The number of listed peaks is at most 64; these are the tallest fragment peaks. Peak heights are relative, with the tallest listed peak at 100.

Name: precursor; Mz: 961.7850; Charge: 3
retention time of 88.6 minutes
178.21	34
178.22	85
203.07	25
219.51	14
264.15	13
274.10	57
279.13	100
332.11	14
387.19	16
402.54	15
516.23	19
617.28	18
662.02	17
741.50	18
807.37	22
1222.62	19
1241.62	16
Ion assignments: 279.13 y2+ +PY | 807.37 y7+ | 203.07 b2+ +SD | 274.10 b3+ +A | 387.19 b4+ +L | 516.23 b5+ +E
Best match: SDALETLGFLNHYQMK[+114.0429]NPNGPYPY (90%)
PTMs: a diglycine remnant of ubiquitin on K16 | Molecular formula: C130H187N33O40S | Precursor mass error: -0.1 ppm | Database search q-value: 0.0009 | Source protein: Heterogeneous nuclear ribonucleoprotein L (HNRNPL, P14866) | Species: Homo sapiens | Observed mass: 2882.333 Da | Peptide ends: one end was not made by the enzyme | Stretches of unproven order: S1-D2, T6-N17, P18-Y22, P23-Y24

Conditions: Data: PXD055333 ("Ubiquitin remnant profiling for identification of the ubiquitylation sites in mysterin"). Organism(s): Homo sapiens. Sample details: strain: HEK293T; material: cells; extract: K-ε-GG ubiquitin remnant peptide enrichment. Proteins were subjected to digestion with trypsin. Precursors were fragmented using HCD; instrument: Orbitrap Fusion Lumos.